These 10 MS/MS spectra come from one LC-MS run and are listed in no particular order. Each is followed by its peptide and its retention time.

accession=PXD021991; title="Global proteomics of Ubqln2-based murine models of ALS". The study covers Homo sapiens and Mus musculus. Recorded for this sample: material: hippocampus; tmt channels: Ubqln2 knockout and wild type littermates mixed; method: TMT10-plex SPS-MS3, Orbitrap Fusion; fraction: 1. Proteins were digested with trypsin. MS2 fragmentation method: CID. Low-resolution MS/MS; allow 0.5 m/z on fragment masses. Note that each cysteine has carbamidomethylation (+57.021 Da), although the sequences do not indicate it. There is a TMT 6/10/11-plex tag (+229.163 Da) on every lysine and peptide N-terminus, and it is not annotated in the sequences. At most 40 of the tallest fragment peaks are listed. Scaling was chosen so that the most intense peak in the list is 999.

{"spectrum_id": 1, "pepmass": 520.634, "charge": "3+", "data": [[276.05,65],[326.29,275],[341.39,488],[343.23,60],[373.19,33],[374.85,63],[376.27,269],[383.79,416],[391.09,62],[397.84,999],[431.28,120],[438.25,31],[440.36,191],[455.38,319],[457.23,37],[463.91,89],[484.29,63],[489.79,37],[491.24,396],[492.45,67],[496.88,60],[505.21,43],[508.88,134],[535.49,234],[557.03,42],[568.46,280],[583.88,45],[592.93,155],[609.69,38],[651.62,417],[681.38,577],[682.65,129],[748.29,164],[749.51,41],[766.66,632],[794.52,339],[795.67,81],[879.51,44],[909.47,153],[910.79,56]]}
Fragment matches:
y1 +K	376.27
y2 +D	491.24
y3 +C	651.62
y3++	326.29
y4++ +D	383.79
y5 +L	879.51
y6++ +L	496.88
b1 +L	343.23
b3 +PQ	568.46
b4 +L	681.38
b4++	341.39
b5 +L	794.52
b5++	397.84
b6 +D	909.47
b6++	455.38
b7++ +C	535.49
b8++ +D	592.93
y4-H2O	748.29
y4-H2O++	374.85
y5-H2O++	431.28
b8-H2O++	583.88
b2 or y5++	440.36
b5 M+1	795.67
Top candidate: LPQLLDCDK (99%)
Retention time: 89.6 min

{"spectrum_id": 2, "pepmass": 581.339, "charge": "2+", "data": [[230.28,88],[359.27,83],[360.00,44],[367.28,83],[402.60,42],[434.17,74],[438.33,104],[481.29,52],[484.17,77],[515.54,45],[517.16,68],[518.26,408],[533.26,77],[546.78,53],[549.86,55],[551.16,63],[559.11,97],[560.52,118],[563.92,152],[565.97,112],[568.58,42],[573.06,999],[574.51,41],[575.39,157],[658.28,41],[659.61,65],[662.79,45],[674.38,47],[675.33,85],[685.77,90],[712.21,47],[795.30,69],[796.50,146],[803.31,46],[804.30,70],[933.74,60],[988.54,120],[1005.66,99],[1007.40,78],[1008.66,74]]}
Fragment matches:
y3 +ALR	359.27
y6 +AVE	658.28
b1 +H	367.28
b3 +HA	575.39
b4 +V	674.38
b5 +E	803.31
Top candidate: HHAVEALR (95%)
Retention time: 6.5 min

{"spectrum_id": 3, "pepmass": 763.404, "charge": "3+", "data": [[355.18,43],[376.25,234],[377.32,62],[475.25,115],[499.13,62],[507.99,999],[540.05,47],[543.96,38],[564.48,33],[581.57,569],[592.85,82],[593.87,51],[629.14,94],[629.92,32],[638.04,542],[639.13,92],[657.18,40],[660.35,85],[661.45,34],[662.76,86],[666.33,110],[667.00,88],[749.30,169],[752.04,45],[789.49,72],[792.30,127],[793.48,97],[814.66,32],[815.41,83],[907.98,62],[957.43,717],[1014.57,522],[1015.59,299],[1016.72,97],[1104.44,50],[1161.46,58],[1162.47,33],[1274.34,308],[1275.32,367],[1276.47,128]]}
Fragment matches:
y1 +K	376.25
y2 +V	475.25
y4 +GQ	660.35
y5 +E	789.49
y7 +PQ	1014.57
y7++	507.99
y8++ +L	564.48
y9++ +G	592.85
y12++ +PSQ	749.30
b5	792.30
b8 +PSQ	1104.44
b9 +G	1161.46
b9++	581.57
b10++ +L	638.04
b16++	957.43
y1 M+1	377.32
y4 M+1	661.45
y7 M+1	1015.59
b9 M+1	1162.47
Top candidate: SLDSCPSQGLPQEGQVK (99%)
Retention time: 53.9 min

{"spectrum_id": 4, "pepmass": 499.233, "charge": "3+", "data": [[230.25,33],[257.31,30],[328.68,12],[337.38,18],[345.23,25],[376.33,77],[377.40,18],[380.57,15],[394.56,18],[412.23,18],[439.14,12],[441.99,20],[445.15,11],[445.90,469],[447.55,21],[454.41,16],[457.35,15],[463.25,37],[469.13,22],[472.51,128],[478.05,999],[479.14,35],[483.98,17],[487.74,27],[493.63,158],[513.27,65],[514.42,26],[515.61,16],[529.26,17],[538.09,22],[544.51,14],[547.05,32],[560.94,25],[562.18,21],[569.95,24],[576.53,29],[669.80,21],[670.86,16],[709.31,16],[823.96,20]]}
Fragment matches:
y1 +K	376.33
y2 +H	513.27
y2++	257.31
y7++	576.53
b1 +D	345.23
b7++	560.94
precursor-H2O+++	493.63
y1 M+1	377.40
y2 M+1	514.42
Top candidate: DCGM[+15.9949]NCHK (99%)
Retention time: 5.9 min

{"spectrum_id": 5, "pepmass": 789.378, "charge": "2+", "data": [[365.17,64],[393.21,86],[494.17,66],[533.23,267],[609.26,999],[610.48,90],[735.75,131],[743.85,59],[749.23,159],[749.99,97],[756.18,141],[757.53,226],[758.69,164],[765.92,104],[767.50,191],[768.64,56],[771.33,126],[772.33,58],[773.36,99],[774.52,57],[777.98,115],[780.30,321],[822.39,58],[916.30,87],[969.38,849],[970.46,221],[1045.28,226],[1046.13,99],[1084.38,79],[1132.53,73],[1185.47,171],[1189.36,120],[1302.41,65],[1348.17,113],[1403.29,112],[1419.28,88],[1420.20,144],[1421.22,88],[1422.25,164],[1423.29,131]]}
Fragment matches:
y5	533.23
y7 +CE	822.39
y8 +F	969.38
y9 +D	1084.38
y10 +T	1185.47
b1 +Y	393.21
b2 +T	494.17
b3 +D	609.26
b4 +F	756.18
b5 +C	916.30
b6 +E	1045.28
b7 +S	1132.53
b8 +G	1189.36
b9 +L	1302.41
a1	365.17
precursor-H2O++	780.30
y8 M+1	970.46
b6 M+1	1046.13
Top candidate: YTDFCESGLTR (99%)
Retention time: 46.7 min

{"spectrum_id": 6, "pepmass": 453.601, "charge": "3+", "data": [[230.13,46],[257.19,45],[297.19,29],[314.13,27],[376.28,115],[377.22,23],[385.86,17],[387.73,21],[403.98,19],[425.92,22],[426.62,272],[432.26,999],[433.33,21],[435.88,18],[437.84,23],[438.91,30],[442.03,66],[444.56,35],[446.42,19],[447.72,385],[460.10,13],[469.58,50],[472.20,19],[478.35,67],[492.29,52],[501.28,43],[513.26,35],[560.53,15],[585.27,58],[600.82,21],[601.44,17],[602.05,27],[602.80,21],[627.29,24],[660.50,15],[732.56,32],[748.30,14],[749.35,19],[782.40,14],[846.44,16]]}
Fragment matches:
y1 +K	376.28
y2 +H	513.26
y2++	257.19
y3 +N	627.29
y3++	314.13
y4++ +M[+15.9949]	387.73
b2 +EL	472.20
b3 +L	585.27
b5 +M[+15.9949]N	846.44
precursor-H2O+++	447.72
y1 M+1	377.22
Top candidate: ELLM[+15.9949]NHK (99%)
Retention time: 20.6 min

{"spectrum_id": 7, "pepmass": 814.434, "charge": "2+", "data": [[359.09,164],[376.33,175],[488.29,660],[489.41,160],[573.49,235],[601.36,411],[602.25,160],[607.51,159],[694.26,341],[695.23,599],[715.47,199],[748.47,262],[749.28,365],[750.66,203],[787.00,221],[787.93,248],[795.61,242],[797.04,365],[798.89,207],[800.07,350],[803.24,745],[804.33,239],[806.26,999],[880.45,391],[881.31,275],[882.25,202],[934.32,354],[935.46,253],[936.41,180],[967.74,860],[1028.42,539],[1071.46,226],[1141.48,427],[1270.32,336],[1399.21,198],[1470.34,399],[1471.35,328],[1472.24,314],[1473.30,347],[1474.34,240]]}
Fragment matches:
y1 +K	376.33
y4 +SSG	607.51
y5 +S	694.26
y7 +GE	880.45
b1 +E	359.09
b2 +E	488.29
b3 +L	601.36
b4 +F	748.47
a3	573.49
precursor-NH3++	806.26
b2 M+1	489.41
b3 M+1	602.25
y7 M+1	881.31
Top candidate: EELFGESSSGK (99%)
Retention time: 45.7 min

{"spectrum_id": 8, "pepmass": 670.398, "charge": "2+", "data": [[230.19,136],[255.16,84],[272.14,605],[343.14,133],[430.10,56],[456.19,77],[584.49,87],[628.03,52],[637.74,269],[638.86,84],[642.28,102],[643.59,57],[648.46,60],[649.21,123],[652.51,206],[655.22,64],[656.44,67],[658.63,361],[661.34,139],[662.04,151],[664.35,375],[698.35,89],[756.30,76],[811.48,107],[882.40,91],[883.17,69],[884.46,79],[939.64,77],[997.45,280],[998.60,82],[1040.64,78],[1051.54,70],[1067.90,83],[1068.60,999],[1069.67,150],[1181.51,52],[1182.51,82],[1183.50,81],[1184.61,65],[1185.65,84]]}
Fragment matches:
y2 +PR	272.14
y6	642.28
y7 +N	756.30
y8 +Q	884.46
y9 +L	997.45
b1 +I	343.14
b2 +L	456.19
b3 +Q	584.49
b4 +N	698.35
b5 +L	811.48
b6 +A	882.40
b7 +G	939.64
b8 +E	1068.60
y2-NH3	255.16
b8-NH3	1051.54
a8	1040.64
precursor-H2O++	661.34
y9 M+1	998.60
b8 M+1	1069.67
Top candidate: ILQNLAGEPR (99%)
Retention time: 61.9 min

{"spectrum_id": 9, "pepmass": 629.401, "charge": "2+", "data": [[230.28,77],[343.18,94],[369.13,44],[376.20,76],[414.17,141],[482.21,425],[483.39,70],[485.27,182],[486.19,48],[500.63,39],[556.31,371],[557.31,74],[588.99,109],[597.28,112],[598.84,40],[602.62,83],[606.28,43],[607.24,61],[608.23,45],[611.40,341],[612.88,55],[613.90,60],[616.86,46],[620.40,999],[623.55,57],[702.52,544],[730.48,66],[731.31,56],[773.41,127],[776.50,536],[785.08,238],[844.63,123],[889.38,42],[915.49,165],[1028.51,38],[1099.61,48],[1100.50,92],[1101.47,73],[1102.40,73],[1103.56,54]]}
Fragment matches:
y1 +K	376.20
y5	702.52
y6 +A	773.41
y7 +A	844.63
y8 +A	915.49
b1 +L	343.18
b2 +A	414.17
b3 +A	485.27
b4 +A	556.31
precursor-H2O++	620.40
b4 M+1	557.31
Top candidate: LAAAPTGAK (99%)
Retention time: 30.4 min

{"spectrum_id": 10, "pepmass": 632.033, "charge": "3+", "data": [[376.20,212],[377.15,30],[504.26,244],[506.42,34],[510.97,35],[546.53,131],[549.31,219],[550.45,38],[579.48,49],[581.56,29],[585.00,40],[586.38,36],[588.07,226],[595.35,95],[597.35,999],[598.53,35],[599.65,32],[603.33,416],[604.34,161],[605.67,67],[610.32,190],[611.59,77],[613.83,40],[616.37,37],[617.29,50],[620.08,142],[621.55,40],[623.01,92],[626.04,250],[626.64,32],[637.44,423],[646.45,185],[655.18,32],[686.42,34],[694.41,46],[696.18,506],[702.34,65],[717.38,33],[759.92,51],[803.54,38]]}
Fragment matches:
y1 +K	376.20
y2 +Q	504.26
y3 +V	603.33
y4 +V	702.34
y5 +T	803.54
b3 +GYV	549.31
b8++	546.53
b11++ +TVV	696.18
b12++ +Q	759.92
b10-H2O++	637.44
b10++ or b4	646.45
precursor-H2O+++	626.04
y1 M+1	377.15
b3 M+1	550.45
y3 M+1	604.34
Top candidate: GYVPPYNATVVQK (99%)
Retention time: 69.6 min